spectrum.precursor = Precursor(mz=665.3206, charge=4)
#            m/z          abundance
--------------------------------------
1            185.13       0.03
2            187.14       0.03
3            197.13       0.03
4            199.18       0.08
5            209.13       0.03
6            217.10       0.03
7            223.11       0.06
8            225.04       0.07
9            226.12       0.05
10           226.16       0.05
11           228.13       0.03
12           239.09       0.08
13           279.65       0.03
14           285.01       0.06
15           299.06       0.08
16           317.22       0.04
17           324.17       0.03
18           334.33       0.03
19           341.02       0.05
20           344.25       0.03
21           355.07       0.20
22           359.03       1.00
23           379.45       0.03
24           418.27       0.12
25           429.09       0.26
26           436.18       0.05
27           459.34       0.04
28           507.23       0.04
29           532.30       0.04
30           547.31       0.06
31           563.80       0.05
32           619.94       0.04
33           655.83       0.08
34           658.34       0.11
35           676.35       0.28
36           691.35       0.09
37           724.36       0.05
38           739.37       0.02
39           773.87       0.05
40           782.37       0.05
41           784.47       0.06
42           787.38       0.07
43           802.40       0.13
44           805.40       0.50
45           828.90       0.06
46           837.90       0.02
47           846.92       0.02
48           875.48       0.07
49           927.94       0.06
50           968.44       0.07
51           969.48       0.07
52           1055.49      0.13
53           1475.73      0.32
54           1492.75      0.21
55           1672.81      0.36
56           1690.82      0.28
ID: KPPQQSFTEREFQSYEEETGLK, 90%
PTMs: none
Chemical formula: C117H176N30O41
Mass error: -2.9 ppm
Matched intensity: 45%
Precursor neutral mass: 2657.253 Da
Residues whose order the peaks leave open: K1-P2, P3-F12, G20-K22
Ions assigned: y7 805.40, b14-H2O 1672.81, b12 1475.73, b14 1690.82, y6 676.35, b13^2 802.40, y9 1055.49, y4 418.27, y6-H2O 658.34, b11-H2O^2 655.83, y7-H2O 787.38, y8 968.44, y5 547.31, b2 226.16, internal PQ 226.12, y3 317.22, b2-NH3 209.13

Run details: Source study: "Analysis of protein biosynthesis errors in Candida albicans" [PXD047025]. Derived from Candida albicans. Conditions of this sample: strain: T0; genotype: wild type; material: cells; medium: YPD; time: exponential phase (OD 1.0-1.5). Enzymatic digestion was performed using trypsin. The instrument was Q Exactive.